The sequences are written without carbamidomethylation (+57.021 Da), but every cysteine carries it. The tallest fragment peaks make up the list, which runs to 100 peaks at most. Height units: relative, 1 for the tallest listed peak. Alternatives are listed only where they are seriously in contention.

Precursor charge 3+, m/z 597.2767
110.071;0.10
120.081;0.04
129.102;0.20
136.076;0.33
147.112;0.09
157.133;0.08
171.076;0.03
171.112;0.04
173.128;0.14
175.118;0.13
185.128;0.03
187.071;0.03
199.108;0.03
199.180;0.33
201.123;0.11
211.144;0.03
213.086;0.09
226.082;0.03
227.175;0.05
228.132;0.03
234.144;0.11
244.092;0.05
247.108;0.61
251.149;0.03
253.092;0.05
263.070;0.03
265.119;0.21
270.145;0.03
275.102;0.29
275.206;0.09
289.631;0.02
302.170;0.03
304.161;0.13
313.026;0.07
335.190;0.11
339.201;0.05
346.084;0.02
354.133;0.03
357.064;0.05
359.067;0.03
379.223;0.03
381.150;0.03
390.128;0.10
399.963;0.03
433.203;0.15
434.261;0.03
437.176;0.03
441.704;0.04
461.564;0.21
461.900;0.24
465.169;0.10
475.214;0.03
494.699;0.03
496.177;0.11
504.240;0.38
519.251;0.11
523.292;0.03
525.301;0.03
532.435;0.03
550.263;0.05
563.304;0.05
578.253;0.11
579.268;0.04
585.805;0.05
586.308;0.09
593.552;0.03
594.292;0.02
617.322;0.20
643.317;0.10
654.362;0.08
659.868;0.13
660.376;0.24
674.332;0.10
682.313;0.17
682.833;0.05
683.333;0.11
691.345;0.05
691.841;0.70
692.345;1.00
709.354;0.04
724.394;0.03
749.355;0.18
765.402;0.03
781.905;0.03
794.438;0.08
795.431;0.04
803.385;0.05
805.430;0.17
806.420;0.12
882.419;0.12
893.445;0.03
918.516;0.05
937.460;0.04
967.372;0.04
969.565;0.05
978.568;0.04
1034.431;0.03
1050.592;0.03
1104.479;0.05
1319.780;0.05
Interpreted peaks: 110.07 -> immonium H, 129.10 -> y1-H2O, 136.08 -> immonium Y, 147.11 -> y1, 234.14 -> y2, 265.12 -> a2, 275.10 -> b2-H2O, 335.19 -> y3, 390.13 -> b3-H2O, 434.26 -> y4, 461.56 -> y12 3+, 461.90 -> y12 3+ 13C, 465.17 -> internal PDDH, 563.30 -> y5, 578.25 -> internal PDDHL, 585.81 -> y10 2+, 643.32 -> y11 2+, 674.33 -> y6-H2O, 682.83 -> y12-H2O 2+, 683.33 -> y12-NH3 2+, 691.35 -> internal PDDHLI, 691.84 -> y12 2+, 692.35 -> y6, 749.36 -> y13 2+, 805.43 -> y7, 918.52 -> y8, 967.37 -> b8-H2O
Peptide: EYDPDDHLIEEVTSK (prob. 99%)
Modifications: none | Molecular formula: C77H116N18O31 | Calculated mass: 1788.8054 Da | Matched intensity: 47% | Bonds covered: 12 of 14

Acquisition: The specimen is from Homo sapiens. The proteins underwent trypsin digestion. Tandem mass spectra were obtained by HCD.